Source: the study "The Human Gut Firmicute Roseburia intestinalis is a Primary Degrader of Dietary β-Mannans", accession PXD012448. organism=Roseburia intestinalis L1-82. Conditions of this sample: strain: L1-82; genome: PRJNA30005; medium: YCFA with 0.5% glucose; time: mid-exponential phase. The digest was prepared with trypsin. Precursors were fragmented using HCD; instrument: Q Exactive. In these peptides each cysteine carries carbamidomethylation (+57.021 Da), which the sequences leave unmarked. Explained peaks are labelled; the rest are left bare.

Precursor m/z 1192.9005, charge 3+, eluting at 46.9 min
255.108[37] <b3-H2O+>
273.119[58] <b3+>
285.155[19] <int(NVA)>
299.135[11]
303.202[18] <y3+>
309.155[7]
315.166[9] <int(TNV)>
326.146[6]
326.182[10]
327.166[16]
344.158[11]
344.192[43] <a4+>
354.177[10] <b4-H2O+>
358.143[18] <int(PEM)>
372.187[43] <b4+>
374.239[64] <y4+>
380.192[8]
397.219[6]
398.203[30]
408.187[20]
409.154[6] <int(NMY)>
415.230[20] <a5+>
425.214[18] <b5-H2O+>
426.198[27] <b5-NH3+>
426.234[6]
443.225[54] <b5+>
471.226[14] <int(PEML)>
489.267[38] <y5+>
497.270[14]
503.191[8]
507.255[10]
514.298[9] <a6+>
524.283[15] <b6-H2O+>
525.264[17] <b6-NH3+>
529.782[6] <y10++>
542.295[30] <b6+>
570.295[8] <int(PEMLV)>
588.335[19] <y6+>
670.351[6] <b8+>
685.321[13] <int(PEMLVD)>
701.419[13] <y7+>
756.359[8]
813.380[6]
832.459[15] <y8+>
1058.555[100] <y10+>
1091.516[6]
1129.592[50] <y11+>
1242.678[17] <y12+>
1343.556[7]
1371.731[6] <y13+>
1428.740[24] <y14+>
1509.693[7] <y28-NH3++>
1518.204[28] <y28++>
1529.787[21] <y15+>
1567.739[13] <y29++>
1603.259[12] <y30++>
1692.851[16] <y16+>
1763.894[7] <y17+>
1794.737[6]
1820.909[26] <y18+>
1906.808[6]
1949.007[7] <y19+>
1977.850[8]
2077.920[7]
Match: GTNVAVGAENMYYEEKGAYTGEIAPEMLVDAGVK
Match probability: 99%
Modifications: none
Elemental formula: C156H242N38O54S2
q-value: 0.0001
Stretches of unproven order: G1-N3, G7-A8, E9-E15, P25-E26, G32-K34